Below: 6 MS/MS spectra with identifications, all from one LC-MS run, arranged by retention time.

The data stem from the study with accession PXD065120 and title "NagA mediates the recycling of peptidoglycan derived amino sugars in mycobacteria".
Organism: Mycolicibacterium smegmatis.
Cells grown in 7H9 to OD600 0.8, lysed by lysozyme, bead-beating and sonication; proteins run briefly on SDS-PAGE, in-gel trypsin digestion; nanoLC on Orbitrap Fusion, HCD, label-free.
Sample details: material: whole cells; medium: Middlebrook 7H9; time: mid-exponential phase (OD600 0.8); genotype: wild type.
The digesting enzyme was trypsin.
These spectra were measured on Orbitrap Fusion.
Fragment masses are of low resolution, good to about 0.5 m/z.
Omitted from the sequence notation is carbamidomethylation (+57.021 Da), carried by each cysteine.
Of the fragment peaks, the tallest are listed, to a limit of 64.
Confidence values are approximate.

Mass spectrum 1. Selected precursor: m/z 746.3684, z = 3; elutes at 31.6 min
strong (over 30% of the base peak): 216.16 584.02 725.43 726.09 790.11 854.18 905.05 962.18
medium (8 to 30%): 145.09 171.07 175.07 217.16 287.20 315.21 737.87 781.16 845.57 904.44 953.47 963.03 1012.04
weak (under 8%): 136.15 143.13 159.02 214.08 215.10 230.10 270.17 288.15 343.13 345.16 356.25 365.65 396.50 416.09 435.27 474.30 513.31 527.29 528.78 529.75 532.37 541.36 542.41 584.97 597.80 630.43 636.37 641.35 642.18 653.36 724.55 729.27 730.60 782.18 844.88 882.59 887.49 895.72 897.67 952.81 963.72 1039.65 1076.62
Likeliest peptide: SGAVDTQEPADLREQVHSAAR (near certain)
Mass error: +0.1 ppm
Interpreted peaks: b(2)+ (145.09) | y(1)+ (175.07) | b(3)+ (216.16) | a(4)+ (287.20) | b(4)+ (315.21) | b(6)-H2O+ (513.31) | y(5)+ (541.36) | y(10)++ (584.02) | y(13)++ (725.43) | y(14)-H2O++ (781.16) | y(14)++ (790.11) | y(15)++ (854.18) | y(8)+ (897.67) | y(16)++ (904.44) | y(17)++ (962.18)

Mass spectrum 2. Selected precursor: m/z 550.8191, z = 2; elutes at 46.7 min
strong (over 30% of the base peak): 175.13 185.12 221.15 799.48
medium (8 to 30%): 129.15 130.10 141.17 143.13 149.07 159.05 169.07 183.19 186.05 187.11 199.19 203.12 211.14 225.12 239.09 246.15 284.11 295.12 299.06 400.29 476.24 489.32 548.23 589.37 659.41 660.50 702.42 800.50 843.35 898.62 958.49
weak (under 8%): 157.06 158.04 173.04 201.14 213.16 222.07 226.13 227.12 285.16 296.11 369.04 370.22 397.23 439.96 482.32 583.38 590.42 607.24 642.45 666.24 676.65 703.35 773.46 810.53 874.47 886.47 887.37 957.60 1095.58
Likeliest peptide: TTVPLITEAR (near certain)
Mass error: -0.1 ppm
Interpreted peaks: y(1)-H2O+ (157.06) | y(1)-NH3+ (158.04) | y(1)+ or a(2)+ (175.13) | b(2)-H2O+ (185.12) | b(2)+ (203.12) | y(2)+ (246.15) | b(3)-H2O+ (284.11) | y(5)++ (295.12) | y(7)++ (400.29) | y(4)+ (476.24) | y(5)+ (589.37) | y(5)+ isotope (590.42) | y(6)+ (702.42) | y(6)+ isotope (703.35) | y(7)+ (799.48) | y(7)+ isotope (800.50) | y(8)+ (898.62)

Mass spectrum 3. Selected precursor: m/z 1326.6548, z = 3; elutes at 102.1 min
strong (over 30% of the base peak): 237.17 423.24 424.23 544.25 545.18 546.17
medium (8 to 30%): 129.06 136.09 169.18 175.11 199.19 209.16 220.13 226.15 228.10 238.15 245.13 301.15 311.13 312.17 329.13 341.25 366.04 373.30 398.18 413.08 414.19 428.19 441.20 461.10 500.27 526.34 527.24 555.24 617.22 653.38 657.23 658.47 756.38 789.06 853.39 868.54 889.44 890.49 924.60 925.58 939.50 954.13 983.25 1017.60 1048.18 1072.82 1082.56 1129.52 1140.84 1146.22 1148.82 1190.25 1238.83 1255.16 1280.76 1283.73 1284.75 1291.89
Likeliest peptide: VHWPGAIQTHYWSAQDYTPVDELPYVGPLLPGNEK (very likely)
Mass error: +0.0 ppm
Interpreted peaks: imm. Y (136.09) | a(2)+ (209.16) | b(2)+ (237.17) | b(3)+ (423.24) | y(5)-H2O+ (526.34) | y(5)-NH3+ (527.24) | y(5)+ (544.25) | y(5)+ isotope (545.18) | b(8)+ (889.44) | y(9)+ (924.60) | b(16)++ (939.50) | y(12)+ (1283.73) | y(12)+ isotope (1284.75) | b(22)++ (1291.89)

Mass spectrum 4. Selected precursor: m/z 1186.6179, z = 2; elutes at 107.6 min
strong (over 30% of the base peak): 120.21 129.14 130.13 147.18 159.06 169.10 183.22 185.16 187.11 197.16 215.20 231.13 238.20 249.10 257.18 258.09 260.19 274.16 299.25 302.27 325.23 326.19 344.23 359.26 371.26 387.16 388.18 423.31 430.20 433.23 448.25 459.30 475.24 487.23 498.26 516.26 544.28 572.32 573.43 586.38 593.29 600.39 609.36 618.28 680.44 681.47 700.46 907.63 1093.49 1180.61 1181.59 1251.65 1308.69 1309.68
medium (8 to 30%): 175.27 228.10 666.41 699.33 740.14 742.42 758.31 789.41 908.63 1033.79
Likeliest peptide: ITFAGAGVSFLGASADNIAWYLK (near certain)
Mass error: +0.0 ppm
Interpreted peaks: imm. F (120.21) | y(1)-H2O+ (129.14) | y(1)+ (147.18) | imm. W (159.06) | a(2)+ (187.11) | b(2)-H2O+ (197.16) | b(2)+ (215.20) | y(2)+ (260.19) | b(3)-H2O+ (344.23) | y(3)+ (423.31) | b(4)+ (433.23) | b(7)-H2O+ (600.39) | y(4)+ (609.36) | b(7)+ (618.28) | y(5)+ (680.44) | y(5)+ isotope (681.47) | b(8)-H2O+ (699.33) | y(7)+ (907.63) | y(7)+ isotope (908.63) | y(9)+ (1093.49) | y(10)+ (1180.61) | y(11)+ (1251.65) | y(12)+ (1308.69) | y(12)+ isotope (1309.68)

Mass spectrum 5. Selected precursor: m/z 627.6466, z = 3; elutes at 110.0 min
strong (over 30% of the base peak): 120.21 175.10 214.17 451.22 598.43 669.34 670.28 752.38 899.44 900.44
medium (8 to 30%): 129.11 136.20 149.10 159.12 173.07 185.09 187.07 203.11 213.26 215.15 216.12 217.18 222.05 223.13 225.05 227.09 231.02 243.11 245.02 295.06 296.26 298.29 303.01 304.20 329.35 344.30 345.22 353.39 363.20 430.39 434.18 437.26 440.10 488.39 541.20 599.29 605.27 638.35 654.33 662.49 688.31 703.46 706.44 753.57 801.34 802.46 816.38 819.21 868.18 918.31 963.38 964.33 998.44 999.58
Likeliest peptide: FSQIETLVFM[Oxidation]AFFER (near certain)
Mass error: +0.1 ppm
Interpreted peaks: imm. F (120.21) | y(1)+ (175.10) | y(2)+ (304.20) | b(3)+ (363.20) | y(3)-NH3+ (434.18) | y(3)+ (451.22) | y(4)+ (598.43) | y(4)+ isotope (599.29) | b(5)+ (605.27) | y(5)+ (669.34) | y(5)+ isotope (670.28) | b(6)-H2O+ (688.31) | y(11)++ (703.46) | y(6)+ (816.38) | y(7)+ (963.38) | y(7)+ isotope (964.33)

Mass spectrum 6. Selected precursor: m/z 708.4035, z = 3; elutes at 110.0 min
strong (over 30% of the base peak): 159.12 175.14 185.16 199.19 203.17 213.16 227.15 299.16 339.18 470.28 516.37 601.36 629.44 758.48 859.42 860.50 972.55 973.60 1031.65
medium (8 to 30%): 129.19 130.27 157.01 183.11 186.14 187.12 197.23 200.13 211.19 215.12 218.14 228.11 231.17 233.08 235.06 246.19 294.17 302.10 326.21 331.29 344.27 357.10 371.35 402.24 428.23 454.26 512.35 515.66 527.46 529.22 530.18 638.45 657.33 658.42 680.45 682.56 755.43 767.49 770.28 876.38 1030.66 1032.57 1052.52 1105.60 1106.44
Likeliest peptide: LIAGDPLSVDAVITEINALAK (near certain)
Mass error: +0.1 ppm
Interpreted peaks: a(2)+ (199.19) | y(2)+ (218.14) | b(2)+ (227.15) | y(3)+ (331.29) | y(4)+ (402.24) | b(5)+ (470.28) | y(5)+ (516.37) | y(6)+ (629.44) | b(7)+ (680.45) | y(7)+ (758.48) | b(8)+ (767.49) | y(8)+ (859.42) | y(8)+ isotope (860.50) | y(9)+ (972.55) | y(9)+ isotope (973.60) | b(11)+ (1052.52)